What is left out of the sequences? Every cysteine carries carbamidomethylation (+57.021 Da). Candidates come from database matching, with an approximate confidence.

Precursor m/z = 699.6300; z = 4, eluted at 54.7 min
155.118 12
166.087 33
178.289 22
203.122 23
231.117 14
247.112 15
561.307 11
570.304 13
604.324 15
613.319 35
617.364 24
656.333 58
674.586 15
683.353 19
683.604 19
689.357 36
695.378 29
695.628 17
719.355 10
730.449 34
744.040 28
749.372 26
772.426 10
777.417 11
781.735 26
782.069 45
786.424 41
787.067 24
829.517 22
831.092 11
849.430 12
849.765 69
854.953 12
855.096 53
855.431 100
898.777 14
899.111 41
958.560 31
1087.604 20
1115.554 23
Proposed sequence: FVDRGERPFVLGPTHEEVITDLIR
Estimated confidence: 90%
PTMs: none | Mass error: +5.1 ppm | Bond coverage: 6 of 23 | Observed mass: 2794.491 Da | Residues the ladder does not order: F1-T14, T20-R24
Ion assignments: 656.333 is b17+++, 786.424 is b14++, 689.357 is b18+++, 613.319 is b16+++, 730.449 is y6, 958.560 is y8, 695.378 is prec-NH3++++, 617.364 is y5, 829.517 is y7, 1087.604 is y9, 695.628 is prec-NH3++++ M+1, 604.324 is y10-NH3++, 570.304 is b15+++, 854.953 is b15++, 777.417 is b14-H2O++

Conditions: The specimen is from Escherichia coli. Sample conditions: fraction: peptide SEC fraction 7. Protease for the digest: trypsin. Measured on Orbitrap Fusion Lumos (HCD).